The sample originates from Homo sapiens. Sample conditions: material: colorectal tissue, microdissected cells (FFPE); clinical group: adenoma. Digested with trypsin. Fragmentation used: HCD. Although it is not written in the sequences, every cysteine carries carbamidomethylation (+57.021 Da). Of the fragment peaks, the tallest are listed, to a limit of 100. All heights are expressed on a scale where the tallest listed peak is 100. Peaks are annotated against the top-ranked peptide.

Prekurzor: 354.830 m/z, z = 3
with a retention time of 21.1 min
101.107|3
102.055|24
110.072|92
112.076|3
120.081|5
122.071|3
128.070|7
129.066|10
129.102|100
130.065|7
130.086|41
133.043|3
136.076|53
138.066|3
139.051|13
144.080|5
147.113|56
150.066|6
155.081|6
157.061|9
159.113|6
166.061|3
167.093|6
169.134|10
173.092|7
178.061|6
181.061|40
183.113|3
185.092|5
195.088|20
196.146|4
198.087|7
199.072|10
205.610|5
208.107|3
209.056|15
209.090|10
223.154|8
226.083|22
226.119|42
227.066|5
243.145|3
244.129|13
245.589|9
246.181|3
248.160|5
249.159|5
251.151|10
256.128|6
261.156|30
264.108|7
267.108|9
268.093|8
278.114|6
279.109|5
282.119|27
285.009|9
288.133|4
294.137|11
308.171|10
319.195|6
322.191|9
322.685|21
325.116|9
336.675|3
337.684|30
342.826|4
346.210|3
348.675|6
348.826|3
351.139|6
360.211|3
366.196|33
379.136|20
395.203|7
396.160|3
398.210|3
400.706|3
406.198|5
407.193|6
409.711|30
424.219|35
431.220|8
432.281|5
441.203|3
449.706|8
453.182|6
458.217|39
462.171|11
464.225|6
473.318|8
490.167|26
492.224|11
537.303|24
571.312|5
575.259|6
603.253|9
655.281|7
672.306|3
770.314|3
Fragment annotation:
147.113 y1+
261.156 y2+
424.219 y3+
537.303 y4+
337.684 y5++
366.196 y6++
409.711 y7++
129.102 y1-H2O+
130.086 y1-NH3+
243.145 y2-H2O+
244.129 y2-NH3+
407.193 y3-NH3+
400.706 y7-H2O++
458.217 y8-H2O++
227.066 b2-H2O+
102.055 a1+
348.826 prec-H2O+++
264.108 int. SGH-H2O
282.119 int. SGH
308.171 int. GHI
395.203 int. SGHI
101.107 K immonium
110.072 H immonium
136.076 Y immonium
Best hit: EN[+0.9840]SGHIYNK
Estimated probability: 80%
Other possibilities: ENSGHIYNK at M+1, 10%
The extra dalton could be deamidation or an isotope peak.
Species: Homo sapiens